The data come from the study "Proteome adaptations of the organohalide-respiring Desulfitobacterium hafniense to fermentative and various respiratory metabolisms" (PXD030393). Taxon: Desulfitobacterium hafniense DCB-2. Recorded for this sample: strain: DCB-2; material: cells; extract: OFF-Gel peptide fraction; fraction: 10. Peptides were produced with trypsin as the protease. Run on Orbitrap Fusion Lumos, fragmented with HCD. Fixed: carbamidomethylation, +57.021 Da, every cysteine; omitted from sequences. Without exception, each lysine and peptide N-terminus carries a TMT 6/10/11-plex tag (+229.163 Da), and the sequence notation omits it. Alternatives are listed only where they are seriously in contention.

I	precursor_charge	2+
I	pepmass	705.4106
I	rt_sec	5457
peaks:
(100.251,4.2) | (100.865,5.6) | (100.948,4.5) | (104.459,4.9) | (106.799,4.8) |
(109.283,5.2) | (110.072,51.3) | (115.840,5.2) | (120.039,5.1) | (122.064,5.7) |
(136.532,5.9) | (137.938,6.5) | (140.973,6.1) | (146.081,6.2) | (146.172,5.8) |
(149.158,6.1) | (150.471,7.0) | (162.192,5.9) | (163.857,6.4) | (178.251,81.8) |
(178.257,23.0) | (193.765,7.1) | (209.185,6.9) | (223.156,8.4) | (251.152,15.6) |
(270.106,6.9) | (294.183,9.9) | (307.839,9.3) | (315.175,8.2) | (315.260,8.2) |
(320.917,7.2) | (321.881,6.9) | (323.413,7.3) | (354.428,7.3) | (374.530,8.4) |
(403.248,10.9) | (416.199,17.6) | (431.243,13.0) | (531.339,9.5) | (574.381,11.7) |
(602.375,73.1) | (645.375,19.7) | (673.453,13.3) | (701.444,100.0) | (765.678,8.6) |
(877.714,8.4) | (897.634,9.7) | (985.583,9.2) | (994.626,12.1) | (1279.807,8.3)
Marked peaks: no assignments
Proposed peptide: unassigned